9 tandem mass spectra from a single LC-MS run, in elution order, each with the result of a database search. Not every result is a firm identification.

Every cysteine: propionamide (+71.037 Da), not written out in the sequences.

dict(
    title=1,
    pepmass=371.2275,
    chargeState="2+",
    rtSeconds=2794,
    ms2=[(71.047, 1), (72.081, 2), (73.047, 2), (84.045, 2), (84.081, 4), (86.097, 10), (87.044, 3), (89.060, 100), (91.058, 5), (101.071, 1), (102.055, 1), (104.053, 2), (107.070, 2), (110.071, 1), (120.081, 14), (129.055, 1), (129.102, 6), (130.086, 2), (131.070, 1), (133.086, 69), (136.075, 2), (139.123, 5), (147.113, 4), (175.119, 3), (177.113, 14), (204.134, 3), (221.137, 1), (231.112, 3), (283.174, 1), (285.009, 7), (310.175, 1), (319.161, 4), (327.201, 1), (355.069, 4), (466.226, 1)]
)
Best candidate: KPGRGAR
Assignment confidence: 0.80
Identified fragments:
imm. K-NH3	84.08
y1	175.12
b3	283.17

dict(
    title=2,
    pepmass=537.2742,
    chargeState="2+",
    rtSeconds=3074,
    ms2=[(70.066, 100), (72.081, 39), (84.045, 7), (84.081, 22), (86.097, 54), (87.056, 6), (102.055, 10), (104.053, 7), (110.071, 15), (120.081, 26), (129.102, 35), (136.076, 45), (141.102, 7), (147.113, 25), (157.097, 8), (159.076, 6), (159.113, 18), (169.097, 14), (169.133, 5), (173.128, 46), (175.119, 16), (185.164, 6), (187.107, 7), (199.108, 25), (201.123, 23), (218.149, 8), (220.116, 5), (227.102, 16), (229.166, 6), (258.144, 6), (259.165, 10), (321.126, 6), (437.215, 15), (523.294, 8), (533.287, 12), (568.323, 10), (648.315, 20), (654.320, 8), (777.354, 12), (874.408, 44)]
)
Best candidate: SIPENNIMR
Assignment confidence: 0.90
Modified residues: none; Chemical formula: C44H76N14O15S; Share of listed intensity explained: 39%; From protein: Galanin peptides (GAL, P22466)
Identified fragments:
imm. P	70.07
imm. E-H2O	84.05
imm. L/I	86.10
imm. N	87.06
imm. E	102.06
imm. M	104.05
a2	173.13
y1	175.12
b2	201.12
y7 2+	437.22
y4	533.29

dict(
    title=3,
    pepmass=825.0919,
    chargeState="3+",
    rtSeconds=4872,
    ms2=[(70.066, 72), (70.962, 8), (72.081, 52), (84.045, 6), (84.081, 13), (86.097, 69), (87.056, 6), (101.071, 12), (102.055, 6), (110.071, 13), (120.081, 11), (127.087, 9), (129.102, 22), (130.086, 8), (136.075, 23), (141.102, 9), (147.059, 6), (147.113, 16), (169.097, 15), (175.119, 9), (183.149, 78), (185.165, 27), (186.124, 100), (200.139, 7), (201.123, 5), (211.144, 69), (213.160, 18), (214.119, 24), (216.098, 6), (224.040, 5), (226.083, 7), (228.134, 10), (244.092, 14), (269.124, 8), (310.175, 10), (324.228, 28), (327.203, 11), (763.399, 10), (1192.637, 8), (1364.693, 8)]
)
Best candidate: NVPILYTASQACLQHPDVAAYK
Assignment confidence: 0.60
Identified fragments:
imm. P	70.07
imm. V	72.08
imm. Q-NH3	84.05
imm. K-NH3	84.08
imm. L/I	86.10
a1	87.06
imm. Q	101.07
imm. H	110.07
y1-H2O	129.10
y1-NH3	130.09
imm. Y	136.08
y1	147.11
PI-CO internal	183.15
a2	186.12
PI internal	211.14
b2	214.12
SQ internal	216.10
y2	310.18
PIL internal	324.23
y7	763.40

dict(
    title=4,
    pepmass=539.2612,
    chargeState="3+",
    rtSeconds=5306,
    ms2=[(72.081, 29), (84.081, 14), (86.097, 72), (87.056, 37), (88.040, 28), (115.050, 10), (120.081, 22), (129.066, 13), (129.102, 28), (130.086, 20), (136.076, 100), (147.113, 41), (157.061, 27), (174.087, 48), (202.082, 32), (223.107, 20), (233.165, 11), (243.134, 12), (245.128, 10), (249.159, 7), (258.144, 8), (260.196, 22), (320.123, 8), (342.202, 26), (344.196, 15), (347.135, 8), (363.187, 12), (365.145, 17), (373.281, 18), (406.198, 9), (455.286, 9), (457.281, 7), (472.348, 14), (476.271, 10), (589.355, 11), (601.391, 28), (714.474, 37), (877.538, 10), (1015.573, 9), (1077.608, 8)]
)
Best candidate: CEFQDAYVLLSEK
Assignment confidence: 0.90
Modified residues: only the fixed ones; Chemical formula: C72H110N16O24S; Share of listed intensity explained: 45%; From protein: 60 kDa heat shock protein, mitochondrial (HSPD1, P10809)
Identified fragments:
imm. V	72.08
imm. K-NH3	84.08
imm. L/I	86.10
imm. D	88.04
imm. F	120.08
y1-H2O	129.10
y1-NH3	130.09
imm. Y	136.08
y1	147.11
y2-H2O	258.14
y3	363.19
y4	476.27
y5	589.36
Looks chimeric with: NSYLEVLLK (2+), giving b2 202.08, y2 260.20, b3 365.15, y3 373.28, y4 472.35, y5 601.39, y6 714.47, y7 877.54

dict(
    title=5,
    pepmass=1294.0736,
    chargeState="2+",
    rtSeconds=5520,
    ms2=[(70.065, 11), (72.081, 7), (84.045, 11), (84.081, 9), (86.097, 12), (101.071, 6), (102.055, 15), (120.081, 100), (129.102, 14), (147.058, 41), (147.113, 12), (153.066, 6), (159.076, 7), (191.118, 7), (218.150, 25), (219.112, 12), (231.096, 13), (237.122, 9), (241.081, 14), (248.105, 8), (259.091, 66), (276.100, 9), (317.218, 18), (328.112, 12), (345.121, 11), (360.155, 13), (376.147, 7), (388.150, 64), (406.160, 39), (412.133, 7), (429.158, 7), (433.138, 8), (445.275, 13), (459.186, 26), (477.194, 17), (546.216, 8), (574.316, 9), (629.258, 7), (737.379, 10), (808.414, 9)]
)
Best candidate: EEFASTCPDDEEIELAYEQVAK
Assignment confidence: 0.90
Modified residues: only the fixed ones; Chemical formula: C111H167N25O44S; Share of listed intensity explained: 84%; From protein: Chloride intracellular channel protein 1 (CLIC1, O00299)
Identified fragments:
imm. P	70.07
imm. V	72.08
imm. E-H2O	84.05
imm. K-NH3	84.08
imm. L/I	86.10
imm. Q	101.07
a1	102.06
imm. F	120.08
y1-H2O	129.10
y1	147.11
AS internal	159.08
FA-CO internal	191.12
y2	218.15
FA internal	219.11
a2	231.10
b2-H2O	241.08
TC-CO internal	248.11
b2	259.09
TC internal	276.10
y3	317.22
PDD internal	328.11
b3-H2O	388.15
b3	406.16
y4	445.28
b4-H2O	459.19
b4	477.19
b5-H2O	546.22
y5	574.32
y6	737.38
y7	808.41

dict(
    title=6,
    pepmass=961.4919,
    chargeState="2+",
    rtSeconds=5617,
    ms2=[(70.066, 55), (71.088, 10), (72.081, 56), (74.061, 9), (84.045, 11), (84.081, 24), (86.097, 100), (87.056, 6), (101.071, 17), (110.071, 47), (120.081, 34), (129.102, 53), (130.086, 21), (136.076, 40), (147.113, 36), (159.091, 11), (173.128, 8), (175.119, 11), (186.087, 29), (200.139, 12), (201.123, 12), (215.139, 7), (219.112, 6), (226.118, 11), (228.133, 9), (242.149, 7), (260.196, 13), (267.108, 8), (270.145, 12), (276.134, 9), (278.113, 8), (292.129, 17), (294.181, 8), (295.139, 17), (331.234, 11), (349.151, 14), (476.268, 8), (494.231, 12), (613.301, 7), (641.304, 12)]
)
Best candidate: ANYQADLANITCEIAIK
Assignment confidence: 0.90
Modified residues: only the fixed ones; Chemical formula: C83H136N22O28S; Share of listed intensity explained: 48%; From protein: Kinesin-like protein KIF21A (KIF21A, Q7Z4S6)
Identified fragments:
imm. T	74.06
imm. E-H2O	84.05
imm. K-NH3	84.08
imm. L/I	86.10
imm. N	87.06
imm. Q	101.07
y1-H2O	129.10
y1-NH3	130.09
imm. Y	136.08
y1	147.11
b2	186.09
y2	260.20
y3	331.23
b3	349.15

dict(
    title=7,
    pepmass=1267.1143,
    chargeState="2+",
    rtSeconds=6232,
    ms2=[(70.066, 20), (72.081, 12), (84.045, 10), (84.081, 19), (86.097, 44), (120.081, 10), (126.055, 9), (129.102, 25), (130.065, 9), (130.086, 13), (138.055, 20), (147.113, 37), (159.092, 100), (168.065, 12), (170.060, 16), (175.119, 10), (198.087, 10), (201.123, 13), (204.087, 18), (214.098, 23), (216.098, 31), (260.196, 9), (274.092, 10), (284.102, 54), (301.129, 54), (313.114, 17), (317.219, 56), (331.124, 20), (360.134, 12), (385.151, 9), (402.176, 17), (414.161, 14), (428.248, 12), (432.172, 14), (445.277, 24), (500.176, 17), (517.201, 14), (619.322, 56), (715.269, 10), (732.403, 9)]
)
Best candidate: WNTDNTLGTEIAIEDQICQGLK
Assignment confidence: 0.90
Modified residues: only the fixed ones; Chemical formula: C108H173N29O39S; Share of listed intensity explained: 78%; From protein: Non-selective voltage-gated ion channel VDAC2 (VDAC2, P45880)
Identified fragments:
imm. E-H2O	84.05
imm. K-NH3	84.08
imm. L/I	86.10
y1-H2O	129.10
y1-NH3	130.09
y1	147.11
imm. W	159.09
NT-H2O internal	198.09
NT internal	216.10
y2	260.20
b2-NH3	284.10
b2	301.13
NTD-H2O internal	313.11
y3	317.22
NTD internal	331.12
CQG internal	360.13
b3-NH3	385.15
b3	402.18
y4-NH3	428.25
TDNT internal	432.17
y4	445.28
b4-NH3	500.18
b4	517.20
y5	619.32
b6-NH3	715.27
y6	732.40

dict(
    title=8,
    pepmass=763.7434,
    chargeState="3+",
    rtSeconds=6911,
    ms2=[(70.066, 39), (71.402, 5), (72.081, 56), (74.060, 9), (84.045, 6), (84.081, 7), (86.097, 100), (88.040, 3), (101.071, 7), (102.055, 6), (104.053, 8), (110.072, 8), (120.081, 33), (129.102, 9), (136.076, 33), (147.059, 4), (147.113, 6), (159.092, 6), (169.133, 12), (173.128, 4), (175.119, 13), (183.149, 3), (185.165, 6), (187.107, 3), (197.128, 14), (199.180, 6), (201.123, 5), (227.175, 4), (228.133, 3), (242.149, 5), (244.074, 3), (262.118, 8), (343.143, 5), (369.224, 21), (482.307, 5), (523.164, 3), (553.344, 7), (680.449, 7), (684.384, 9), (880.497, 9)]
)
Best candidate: FNAGIMELGLVYTPVMAIPPR
Assignment confidence: 0.90
Modified residues: none; Chemical formula: C106H169N25O27S2; Share of listed intensity explained: 79%; From protein: Dopamine beta-hydroxylase (DBH, P09172)
Identified fragments:
imm. P	70.07
imm. V	72.08
imm. T	74.06
imm. E-H2O	84.05
imm. L/I	86.10
imm. E	102.06
imm. M	104.05
imm. F	120.08
imm. Y	136.08
PV-CO internal	169.13
y1	175.12
PV internal	197.13
AGI internal	242.15
b2	262.12
y3	369.22
y4	482.31
y5	553.34
y6	684.38
y8	880.50

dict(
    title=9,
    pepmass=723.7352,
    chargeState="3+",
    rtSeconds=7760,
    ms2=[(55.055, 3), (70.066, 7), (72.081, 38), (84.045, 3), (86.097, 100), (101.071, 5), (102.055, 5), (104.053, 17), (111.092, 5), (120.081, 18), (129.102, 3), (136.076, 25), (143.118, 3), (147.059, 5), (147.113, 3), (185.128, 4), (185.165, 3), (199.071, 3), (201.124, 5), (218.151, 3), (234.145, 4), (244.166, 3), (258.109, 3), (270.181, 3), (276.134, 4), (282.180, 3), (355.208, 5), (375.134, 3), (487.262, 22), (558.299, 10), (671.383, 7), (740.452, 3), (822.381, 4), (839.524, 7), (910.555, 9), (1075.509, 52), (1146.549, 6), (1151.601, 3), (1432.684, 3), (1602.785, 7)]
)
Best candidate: LSVLDLVVALAPCADEAAISK
Assignment confidence: 0.90
Modified residues: only the fixed ones; Chemical formula: C96H165N23O31S; Share of listed intensity explained: 61%; From protein: RRP12-like protein (RRP12, Q5JTH9)
Identified fragments:
imm. P	70.07
imm. V	72.08
imm. E-H2O	84.05
imm. L/I	86.10
imm. E	102.06
y1-H2O	129.10
y1	147.11
AL internal	185.13
b2	201.12
y2	234.15
VVA internal	270.18
b3-H2O	282.18
b7	740.45
b8	839.52
b9	910.56
y10	1075.51
y11	1146.55
Looks chimeric with: FQSSAVMALQEACEAYLVGLFEDTNLCAIHAK (5+), giving y2 218.15, b2 276.13, y3 355.21, b8 822.38, y12 1432.68, y14 1602.79

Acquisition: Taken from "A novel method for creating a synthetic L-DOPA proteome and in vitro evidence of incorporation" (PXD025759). Organism: Homo sapiens. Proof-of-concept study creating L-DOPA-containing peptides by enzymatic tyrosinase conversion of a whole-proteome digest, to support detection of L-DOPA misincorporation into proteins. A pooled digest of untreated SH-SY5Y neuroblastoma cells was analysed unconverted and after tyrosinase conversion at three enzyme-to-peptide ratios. Experimental condition: strain: SH-SY5Y; material: cell lysate tryptic digest (pooled, untreated cells); treatment: none (unconverted control digest); dose: none. Cleavage enzyme: trypsin. The instrument in this experiment was Q Exactive.